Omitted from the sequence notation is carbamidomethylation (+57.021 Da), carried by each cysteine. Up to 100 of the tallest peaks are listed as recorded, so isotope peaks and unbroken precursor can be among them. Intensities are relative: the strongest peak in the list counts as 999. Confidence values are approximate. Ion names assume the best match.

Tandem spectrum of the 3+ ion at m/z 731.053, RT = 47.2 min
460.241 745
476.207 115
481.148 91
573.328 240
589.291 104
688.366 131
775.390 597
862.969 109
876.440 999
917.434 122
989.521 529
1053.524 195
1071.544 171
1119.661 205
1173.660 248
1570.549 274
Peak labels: y4 (460.241) | y5 +L (573.328) | y6 +D (688.366) | y7 +S (775.390) | y8 +T (876.440) | y9 +L (989.521) | y11 +AL (1173.660) | b5 (476.207) | b6 +I (589.291) | b11-18 (1071.544)
Suggested sequence: SDTATISQLTALLTSDLPESK
Confidence: probable, 90%
Runners-up: -
PTMs: none | Monoisotopic mass: 2190.1267 Da | Matched intensity: 80% | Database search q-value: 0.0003 | Neutral mass: 2190.137 Da | Residues the ladder does not order: S1-T5, S7-T10, A11-L12, P18-K21

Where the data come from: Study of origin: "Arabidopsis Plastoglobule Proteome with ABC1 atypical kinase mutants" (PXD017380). The sample under study is from Arabidopsis thaliana. Sample conditions: strain: Col-0; time: 2.5 weeks growth; medium: soil, 16 hour photoperiod. The digestion used trypsin. Spectrometer: Q Exactive.